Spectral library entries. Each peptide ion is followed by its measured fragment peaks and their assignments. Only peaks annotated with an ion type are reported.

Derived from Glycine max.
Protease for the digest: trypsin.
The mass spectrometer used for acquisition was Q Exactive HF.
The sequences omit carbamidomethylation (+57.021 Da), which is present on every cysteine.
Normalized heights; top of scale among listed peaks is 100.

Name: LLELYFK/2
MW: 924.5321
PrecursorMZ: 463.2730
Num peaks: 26
84.045 2 imm E-H2O
84.082 4 imm K-NH3
86.097 100 imm L/I
102.056 2 imm E
120.081 11 imm F
129.102 9 y1-H2O
130.086 3 y1-NH3
136.076 14 imm Y
147.113 8 y1
199.180 31 a2
215.139 6 int LE-CO
227.175 9 b2
243.134 12 int LE
276.170 2 y2-H2O
277.153 3 y2-NH3
283.144 3 int YF-CO
294.181 16 y2
311.139 1 int YF
356.218 5 b3
388.186 1 int ELY-H2O
406.196 5 int ELY
457.243 7 y3
570.329 4 y4
681.355 3 y5-H2O
699.372 8 y5
812.455 4 y6
P(correct): 0.99